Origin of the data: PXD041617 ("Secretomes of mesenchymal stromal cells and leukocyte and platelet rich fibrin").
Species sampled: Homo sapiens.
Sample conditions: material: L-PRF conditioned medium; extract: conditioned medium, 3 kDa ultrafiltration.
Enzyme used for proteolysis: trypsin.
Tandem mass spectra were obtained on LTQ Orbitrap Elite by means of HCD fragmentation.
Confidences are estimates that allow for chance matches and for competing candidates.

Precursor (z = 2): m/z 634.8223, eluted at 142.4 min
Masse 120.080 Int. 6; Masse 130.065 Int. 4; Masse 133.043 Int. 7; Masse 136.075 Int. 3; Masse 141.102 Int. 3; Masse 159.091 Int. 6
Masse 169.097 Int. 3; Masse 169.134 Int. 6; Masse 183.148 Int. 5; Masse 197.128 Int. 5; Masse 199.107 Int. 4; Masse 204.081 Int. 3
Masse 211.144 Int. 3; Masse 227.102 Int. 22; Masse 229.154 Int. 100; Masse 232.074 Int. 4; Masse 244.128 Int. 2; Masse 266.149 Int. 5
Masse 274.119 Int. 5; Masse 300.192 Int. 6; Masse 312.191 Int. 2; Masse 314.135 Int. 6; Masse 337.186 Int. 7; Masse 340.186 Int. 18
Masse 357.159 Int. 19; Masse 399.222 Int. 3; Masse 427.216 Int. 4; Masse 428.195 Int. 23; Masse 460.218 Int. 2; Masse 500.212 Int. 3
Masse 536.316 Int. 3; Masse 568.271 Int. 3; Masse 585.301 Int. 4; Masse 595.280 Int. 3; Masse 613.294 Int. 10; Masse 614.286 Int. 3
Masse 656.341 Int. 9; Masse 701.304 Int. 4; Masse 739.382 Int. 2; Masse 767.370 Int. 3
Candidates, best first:
  WSPELPVC(cam)API: 0.99
Elemental formula: C59H89N13O16S
Mass error: +2.3 ppm
Cleavages seen: 6 of 10
Protein: Beta-2-glycoprotein 1 (APOH, P02749)
Protein's organism: Homo sapiens
Measured neutral mass: 1267.630 Da
Cleavage: one end was not made by the enzyme
What each peak is:
y2	229.154
int(PVC(cam)A)	428.195
int(PE)	227.102
int(PVC(cam))	357.159
int(PEL)	340.186
b5	613.294
y6	656.341
imm. C(cam)	133.043
int(PV-CO)	169.134
y3	300.192
imm. W	159.091
int(SPE)	314.135
b2	274.119
int(PV)	197.128
int(SPEL)	427.216
int(C(cam)A)	232.074
a5	585.301
int(PE-CO)	199.107
b4	500.212
int(AP)	169.097
int(AP-CO)	141.102
y2-H2O	211.144
b5-H2O	595.280
int(C(cam)A-CO)	204.081
y4	460.218